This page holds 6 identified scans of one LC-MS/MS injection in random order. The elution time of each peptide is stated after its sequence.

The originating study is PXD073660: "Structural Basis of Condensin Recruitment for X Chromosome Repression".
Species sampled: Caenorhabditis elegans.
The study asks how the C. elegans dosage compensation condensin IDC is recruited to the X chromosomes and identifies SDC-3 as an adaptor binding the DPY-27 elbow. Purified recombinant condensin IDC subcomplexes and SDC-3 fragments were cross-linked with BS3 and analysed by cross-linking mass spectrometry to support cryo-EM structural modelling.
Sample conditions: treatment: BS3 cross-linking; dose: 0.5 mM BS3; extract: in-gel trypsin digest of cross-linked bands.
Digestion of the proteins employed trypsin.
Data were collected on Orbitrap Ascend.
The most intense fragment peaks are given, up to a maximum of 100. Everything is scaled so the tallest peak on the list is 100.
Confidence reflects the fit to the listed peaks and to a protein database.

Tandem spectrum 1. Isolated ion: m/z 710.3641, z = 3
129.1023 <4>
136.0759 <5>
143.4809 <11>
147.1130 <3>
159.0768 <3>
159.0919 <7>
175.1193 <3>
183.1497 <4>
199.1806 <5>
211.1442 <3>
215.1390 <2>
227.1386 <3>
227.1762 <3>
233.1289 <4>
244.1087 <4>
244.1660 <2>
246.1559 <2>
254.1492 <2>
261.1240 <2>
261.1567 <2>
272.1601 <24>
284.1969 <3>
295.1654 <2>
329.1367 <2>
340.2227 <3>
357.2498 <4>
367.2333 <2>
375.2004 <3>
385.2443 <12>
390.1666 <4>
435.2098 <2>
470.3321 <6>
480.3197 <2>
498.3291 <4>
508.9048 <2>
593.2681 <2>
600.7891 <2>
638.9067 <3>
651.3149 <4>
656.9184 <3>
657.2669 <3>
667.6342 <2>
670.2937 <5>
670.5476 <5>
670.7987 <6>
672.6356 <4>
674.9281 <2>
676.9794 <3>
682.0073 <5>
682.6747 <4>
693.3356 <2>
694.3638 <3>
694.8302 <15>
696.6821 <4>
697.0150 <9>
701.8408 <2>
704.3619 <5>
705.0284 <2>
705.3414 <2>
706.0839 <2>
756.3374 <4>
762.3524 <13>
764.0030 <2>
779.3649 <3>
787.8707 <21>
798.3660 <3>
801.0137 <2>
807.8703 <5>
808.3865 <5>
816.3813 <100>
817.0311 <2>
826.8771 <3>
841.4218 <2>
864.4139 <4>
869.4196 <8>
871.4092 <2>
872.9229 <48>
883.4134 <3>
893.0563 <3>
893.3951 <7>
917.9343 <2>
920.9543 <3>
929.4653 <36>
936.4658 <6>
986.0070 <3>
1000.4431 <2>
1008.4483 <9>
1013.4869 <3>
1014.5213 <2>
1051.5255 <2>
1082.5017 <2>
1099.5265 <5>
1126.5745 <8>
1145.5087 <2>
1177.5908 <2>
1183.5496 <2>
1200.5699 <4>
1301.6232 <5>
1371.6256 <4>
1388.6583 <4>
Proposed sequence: TGILLGWSTTYQNRYNNK
Match probability: 99%
Peak labels: 129.1023 y1-H2O, 136.0759 Imm-Y, 147.1130 y1, 159.0768 b2, 159.0919 Imm-W, 199.1806 internal IL-CO, 227.1762 internal IL, 244.1087 internal GW, 244.1660 a3, 254.1492 b3-H2O, 261.1240 y4-NH3++, 261.1567 y2, 272.1601 b3, 284.1969 internal GIL, 357.2498 a4, 367.2333 b4-H2O, 375.2004 y3, 385.2443 b4, 470.3321 a5, 480.3197 b5-H2O, 498.3291 b5, 600.7891 y9++, 651.3149 y10++, 694.3638 y5, 694.8302 y11++, 704.3619 precursor-H2O+++, 779.3649 y12-NH3++, 787.8707 y12++, 807.8703 y13-NH3++, 816.3813 y13++, 864.4139 y14-NH3++, 872.9229 y14++, 920.9543 y15-NH3++, 929.4653 y15++, 936.4658 y7, 986.0070 y16++, 1014.5213 y17++, 1082.5017 y8-NH3, 1099.5265 y8, 1183.5496 y9-NH3, 1200.5699 y9, 1301.6232 y10, 1371.6256 y11-NH3, 1388.6583 y11
Retention time: 52.6 min

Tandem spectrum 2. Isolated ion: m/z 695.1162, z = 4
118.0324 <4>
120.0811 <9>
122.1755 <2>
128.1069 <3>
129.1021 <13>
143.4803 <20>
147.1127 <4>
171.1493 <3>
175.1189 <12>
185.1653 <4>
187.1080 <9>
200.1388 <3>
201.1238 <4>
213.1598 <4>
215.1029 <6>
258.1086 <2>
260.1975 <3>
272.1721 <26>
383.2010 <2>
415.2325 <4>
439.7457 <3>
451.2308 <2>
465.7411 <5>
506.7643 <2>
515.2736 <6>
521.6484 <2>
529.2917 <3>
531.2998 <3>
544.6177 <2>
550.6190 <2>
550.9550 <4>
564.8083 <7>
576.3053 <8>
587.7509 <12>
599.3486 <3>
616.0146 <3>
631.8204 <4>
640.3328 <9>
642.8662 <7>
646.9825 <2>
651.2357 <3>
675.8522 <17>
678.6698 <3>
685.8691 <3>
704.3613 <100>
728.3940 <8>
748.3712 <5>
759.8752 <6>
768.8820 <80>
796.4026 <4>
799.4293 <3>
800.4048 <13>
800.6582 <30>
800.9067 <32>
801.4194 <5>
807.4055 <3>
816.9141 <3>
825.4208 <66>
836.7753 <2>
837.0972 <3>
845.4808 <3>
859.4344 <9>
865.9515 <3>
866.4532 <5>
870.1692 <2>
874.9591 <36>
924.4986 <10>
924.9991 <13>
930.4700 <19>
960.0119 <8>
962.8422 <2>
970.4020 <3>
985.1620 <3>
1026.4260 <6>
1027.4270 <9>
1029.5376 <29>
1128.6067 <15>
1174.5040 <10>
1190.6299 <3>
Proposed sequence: AKASIQEMAVVLEGAQC[+57.0215]IIGYRVDR
Match probability: 98%
Peak labels: 175.1189 y1, 185.1653 internal VL-CO, 187.1080 internal VD-CO, 200.1388 b2, 201.1238 internal SI, 213.1598 internal VL, 215.1029 internal VD, 258.1086 internal QE, 383.2010 y6++, 439.7457 y7++, 465.7411 b9++, 506.7643 b10-NH3++, 515.2736 b10++, 550.6190 y14+++, 564.8083 b11++, 576.3053 y9++, 599.3486 b6, 631.8204 y10-NH3++, 640.3328 y10++, 675.8522 y11++, 685.8691 b13++, 704.3613 y12++, 728.3940 b7, 748.3712 y6-NH3, 759.8752 y13-H2O++, 768.8820 y13++, 816.9141 y14-NH3++, 825.4208 y14++, 859.4344 b8, 865.9515 y15-H2O++, 866.4532 y15-NH3++, 874.9591 y15++, 924.4986 y16++, 924.9991 y16++ M+1, 930.4700 b9, 960.0119 y17++, 1029.5376 b10, 1128.6067 b11
Retention time: 64.5 min

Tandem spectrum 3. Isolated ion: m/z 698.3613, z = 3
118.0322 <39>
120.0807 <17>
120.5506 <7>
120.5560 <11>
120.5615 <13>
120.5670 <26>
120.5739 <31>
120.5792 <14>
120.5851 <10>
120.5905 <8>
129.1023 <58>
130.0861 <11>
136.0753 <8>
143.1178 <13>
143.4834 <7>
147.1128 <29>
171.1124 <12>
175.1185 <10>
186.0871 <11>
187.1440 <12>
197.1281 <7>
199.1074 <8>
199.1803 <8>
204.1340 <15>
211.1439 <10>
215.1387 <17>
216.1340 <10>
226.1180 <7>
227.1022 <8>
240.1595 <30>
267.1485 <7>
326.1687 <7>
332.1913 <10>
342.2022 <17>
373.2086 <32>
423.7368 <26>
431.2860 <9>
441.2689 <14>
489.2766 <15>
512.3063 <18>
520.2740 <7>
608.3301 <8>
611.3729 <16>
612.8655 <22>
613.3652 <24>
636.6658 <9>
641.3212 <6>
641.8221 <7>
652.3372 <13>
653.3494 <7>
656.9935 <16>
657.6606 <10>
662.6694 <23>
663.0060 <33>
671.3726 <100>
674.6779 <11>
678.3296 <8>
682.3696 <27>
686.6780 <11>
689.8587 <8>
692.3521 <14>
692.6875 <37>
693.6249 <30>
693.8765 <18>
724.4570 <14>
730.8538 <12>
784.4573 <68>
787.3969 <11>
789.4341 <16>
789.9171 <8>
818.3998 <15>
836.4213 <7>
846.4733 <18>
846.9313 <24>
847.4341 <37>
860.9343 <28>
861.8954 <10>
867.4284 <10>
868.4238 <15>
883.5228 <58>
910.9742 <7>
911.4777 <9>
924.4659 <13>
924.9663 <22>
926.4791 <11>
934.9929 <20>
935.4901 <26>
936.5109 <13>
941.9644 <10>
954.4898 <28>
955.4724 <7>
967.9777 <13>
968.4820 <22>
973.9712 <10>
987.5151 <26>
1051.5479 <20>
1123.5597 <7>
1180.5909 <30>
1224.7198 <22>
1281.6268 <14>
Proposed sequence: ANSKDVDAFLQRDIFPEK
Match probability: 99%
Peak labels: 120.0807 Imm-F, 129.1023 y1-H2O, 130.0861 y1-NH3, 147.1128 y1, 186.0871 b2, 373.2086 y3, 520.2740 y4, 636.6658 y16+++, 674.6779 y17+++, 682.3696 y11++, 692.3521 precursor-H2O+++, 692.6875 precursor-NH3+++, 730.8538 b13++, 787.3969 b14++, 789.4341 y13++, 846.9313 y14++, 847.4341 y14++ M+1, 860.9343 b15++, 910.9742 y15++, 911.4777 y15++ M+1, 954.4898 y16++, 973.9712 b17++
Retention time: 54.0 min

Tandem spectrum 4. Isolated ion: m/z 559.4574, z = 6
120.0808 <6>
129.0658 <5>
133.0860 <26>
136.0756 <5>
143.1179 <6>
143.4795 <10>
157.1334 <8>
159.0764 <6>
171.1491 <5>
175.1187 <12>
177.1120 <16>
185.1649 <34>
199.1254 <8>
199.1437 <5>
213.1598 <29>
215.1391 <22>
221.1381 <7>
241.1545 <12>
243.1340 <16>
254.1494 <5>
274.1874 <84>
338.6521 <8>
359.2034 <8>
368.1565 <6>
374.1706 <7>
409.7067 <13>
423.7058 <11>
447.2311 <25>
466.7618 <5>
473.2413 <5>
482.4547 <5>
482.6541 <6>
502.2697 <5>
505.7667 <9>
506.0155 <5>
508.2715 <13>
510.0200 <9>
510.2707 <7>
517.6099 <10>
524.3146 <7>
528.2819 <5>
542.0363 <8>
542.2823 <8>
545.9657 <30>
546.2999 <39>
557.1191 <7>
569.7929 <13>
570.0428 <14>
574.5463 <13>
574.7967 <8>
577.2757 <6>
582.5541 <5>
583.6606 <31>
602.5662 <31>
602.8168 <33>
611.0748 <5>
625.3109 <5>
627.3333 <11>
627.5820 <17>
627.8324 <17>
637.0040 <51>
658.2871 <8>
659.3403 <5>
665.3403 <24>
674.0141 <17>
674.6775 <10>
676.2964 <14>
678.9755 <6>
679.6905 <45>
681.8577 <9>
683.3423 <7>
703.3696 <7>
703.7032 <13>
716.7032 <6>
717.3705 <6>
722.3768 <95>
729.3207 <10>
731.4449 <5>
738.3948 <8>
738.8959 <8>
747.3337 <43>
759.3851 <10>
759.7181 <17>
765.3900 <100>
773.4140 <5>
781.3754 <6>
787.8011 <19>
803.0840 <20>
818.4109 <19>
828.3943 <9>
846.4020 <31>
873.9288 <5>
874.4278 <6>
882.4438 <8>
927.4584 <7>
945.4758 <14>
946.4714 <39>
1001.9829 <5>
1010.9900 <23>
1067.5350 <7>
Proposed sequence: ASIQEM[+15.9949]AVVLEGAQC[+57.0215]IIGYRVDRLHHDVR
Match probability: 99%
Peak labels: 129.0658 internal GA, 136.0756 Imm-Y, 159.0764 b2, 171.1491 internal VV-CO, 175.1187 y1, 185.1649 internal VL-CO, 199.1437 internal VV, 213.1598 internal VL, 215.1391 internal LE-CO, 243.1340 internal LE, 254.1494 b3-H2O, 274.1874 y2, 466.7618 y7++, 508.2715 y12+++, 545.9657 y13+++, 546.2999 y13+++ M+1, 583.6606 y14+++, 637.0040 y15+++, 658.2871 b6-H2O, 676.2964 b6, 679.6905 y16+++, 703.3696 y17+++, 703.7032 y17+++ M+1, 722.3768 y18+++, 729.3207 b7-H2O, 747.3337 b7, 759.3851 y6-NH3, 765.3900 y19+++, 803.0840 y20+++, 818.4109 a8, 828.3943 b8-H2O, 846.4020 b8, 927.4584 b9-H2O, 945.4758 b9
Retention time: 59.7 min

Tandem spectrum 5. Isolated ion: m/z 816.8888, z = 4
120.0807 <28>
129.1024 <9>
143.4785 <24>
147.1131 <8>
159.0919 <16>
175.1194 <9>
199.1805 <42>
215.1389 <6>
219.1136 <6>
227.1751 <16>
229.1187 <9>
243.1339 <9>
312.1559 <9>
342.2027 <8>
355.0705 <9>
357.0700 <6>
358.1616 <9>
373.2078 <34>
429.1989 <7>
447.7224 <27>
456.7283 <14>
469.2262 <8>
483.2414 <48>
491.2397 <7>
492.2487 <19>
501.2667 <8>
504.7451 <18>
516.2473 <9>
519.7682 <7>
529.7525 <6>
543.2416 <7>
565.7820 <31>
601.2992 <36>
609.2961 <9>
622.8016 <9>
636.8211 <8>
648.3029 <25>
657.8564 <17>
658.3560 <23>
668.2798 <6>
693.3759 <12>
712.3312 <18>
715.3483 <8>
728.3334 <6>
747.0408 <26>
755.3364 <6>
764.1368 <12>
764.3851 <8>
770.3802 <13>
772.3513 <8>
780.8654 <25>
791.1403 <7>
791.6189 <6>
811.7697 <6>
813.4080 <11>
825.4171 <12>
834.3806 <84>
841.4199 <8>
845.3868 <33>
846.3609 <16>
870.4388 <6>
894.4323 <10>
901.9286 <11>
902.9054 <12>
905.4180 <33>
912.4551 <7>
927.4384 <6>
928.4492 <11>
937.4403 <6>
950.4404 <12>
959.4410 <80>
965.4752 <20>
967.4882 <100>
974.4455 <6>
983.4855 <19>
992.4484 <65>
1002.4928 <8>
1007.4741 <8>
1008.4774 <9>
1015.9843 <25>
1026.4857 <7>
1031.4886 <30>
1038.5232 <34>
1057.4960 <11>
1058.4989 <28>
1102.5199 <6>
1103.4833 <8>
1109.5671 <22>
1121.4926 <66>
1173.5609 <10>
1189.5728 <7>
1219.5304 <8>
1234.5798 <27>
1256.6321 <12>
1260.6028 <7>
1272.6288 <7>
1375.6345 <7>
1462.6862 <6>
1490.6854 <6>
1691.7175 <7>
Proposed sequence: IIDDLENKTM[+15.9949]ADNAELDIIESAWM[+15.9949]QPEK
Match probability: 99%
Peak labels: 129.1024 y1-H2O, 147.1131 y1, 159.0919 Imm-W, 199.1805 a2, 215.1389 internal LE-CO, 227.1751 b2, 229.1187 internal ID, 243.1339 internal LE, 342.2027 b3, 358.1616 internal DLE, 373.2078 y3, 429.1989 internal AELD, 501.2667 y4, 648.3029 y5, 770.3802 y6-CH4SO, 772.3513 b14-NH3++, 780.8654 b14++, 834.3806 y6, 841.4199 y7-CH4SO, 845.3868 b15++, 901.9286 b16++, 905.4180 y7, 928.4492 y8-CH4SO, 950.4404 b17-H2O++, 959.4410 b17++, 974.4455 y8-H2O, 992.4484 y8, 1007.4741 b18-NH3++, 1015.9843 b18++, 1057.4960 y9-CH4SO, 1103.4833 y9-H2O, 1121.4926 y9, 1189.5728 b10, 1234.5798 y10, 1260.6028 b11, 1375.6345 b12, 1462.6862 y12
Retention time: 60.6 min

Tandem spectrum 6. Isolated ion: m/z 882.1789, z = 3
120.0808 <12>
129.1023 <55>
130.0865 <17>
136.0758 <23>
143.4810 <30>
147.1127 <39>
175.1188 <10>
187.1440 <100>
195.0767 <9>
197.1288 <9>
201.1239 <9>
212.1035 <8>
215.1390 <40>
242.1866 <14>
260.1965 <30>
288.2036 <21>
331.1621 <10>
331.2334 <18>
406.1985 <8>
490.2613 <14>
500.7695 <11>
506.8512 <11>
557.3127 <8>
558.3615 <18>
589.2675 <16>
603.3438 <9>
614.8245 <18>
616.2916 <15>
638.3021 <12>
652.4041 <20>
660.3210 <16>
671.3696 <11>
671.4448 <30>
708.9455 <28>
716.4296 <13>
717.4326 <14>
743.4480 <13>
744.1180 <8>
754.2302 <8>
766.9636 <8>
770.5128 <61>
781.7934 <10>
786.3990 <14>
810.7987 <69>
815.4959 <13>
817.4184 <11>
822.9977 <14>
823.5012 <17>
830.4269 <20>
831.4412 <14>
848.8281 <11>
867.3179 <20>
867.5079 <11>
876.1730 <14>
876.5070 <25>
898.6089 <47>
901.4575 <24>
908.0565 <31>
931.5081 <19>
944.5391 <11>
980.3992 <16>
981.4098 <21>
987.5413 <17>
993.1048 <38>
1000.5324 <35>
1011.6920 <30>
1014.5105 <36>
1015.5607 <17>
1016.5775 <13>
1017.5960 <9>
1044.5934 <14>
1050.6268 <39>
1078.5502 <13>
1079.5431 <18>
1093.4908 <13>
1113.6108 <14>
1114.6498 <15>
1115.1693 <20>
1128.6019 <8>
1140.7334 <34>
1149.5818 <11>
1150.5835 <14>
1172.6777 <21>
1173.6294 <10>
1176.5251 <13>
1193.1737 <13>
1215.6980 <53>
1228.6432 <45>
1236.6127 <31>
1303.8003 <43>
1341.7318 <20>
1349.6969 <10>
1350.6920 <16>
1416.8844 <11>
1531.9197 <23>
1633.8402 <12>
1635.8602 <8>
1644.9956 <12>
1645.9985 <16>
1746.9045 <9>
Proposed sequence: TISDKDGIAVIDLYELKVLNALLK
Match probability: 99%
Peak labels: 129.1023 y1-H2O, 130.0865 y1-NH3, 136.0758 Imm-Y, 147.1127 y1, 187.1440 y3++, 197.1288 b2-H2O, 201.1239 internal IS, 215.1390 b2, 242.1866 y2-H2O, 260.1965 y2, 331.1621 internal SDK, 406.1985 internal LYE, 500.7695 b10++, 557.3127 b11++, 558.3615 y5, 614.8245 b12++, 652.4041 y11++, 660.3210 b6, 671.3696 b13++, 671.4448 y6, 708.9455 y12++, 770.5128 y7, 781.7934 y21+++, 810.7987 y22+++, 817.4184 b15++, 822.9977 y14++, 823.5012 y14++ M+1, 830.4269 b8, 876.1730 precursor-H2O+++, 876.5070 precursor-NH3+++, 898.6089 y8, 901.4575 b9, 908.0565 y16++, 987.5413 b18++, 993.1048 y18++, 1000.5324 b10, 1011.6920 y9, 1050.6268 y19++, 1113.6108 b11, 1140.7334 y10, 1193.1737 b22++, 1215.6980 y22++, 1228.6432 b12, 1303.8003 y11, 1341.7318 b13, 1416.8844 y12, 1531.9197 y13, 1633.8402 b15, 1644.9956 y14, 1645.9985 y14 M+1, 1746.9045 b16
Retention time: 69.4 min